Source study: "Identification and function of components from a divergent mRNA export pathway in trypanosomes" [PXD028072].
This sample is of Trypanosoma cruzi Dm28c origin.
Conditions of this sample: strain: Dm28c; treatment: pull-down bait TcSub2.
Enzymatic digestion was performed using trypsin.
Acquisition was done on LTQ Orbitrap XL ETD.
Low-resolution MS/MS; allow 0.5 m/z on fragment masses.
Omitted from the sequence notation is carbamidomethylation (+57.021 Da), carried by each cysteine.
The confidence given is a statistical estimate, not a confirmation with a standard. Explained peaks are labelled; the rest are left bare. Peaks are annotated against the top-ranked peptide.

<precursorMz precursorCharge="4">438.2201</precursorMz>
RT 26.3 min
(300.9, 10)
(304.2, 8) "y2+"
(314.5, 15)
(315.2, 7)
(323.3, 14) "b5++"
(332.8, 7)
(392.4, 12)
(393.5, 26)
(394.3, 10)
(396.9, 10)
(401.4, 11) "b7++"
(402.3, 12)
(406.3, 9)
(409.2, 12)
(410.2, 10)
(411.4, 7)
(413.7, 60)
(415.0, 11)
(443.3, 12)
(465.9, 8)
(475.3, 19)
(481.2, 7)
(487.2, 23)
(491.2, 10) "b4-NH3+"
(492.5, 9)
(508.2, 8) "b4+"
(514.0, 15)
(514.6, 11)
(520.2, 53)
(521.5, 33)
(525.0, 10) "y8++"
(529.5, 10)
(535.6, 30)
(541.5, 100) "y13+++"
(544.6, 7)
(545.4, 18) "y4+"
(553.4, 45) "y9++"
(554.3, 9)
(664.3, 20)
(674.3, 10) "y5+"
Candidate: KYTDHGVM[+15.9949]KELQER
Conf.: very strong, 99%
Molecular formula: C74H120N22O25S; Calculated monoisotopic mass: 1748.8516 Da; Precursor error: -0.2 ppm; Backbone bonds with an ion: 8 of 13; From protein: RNA helicase (TCDM_04204, V5B1V6); Residues: 400-413; Observed mass: 1748.851 Da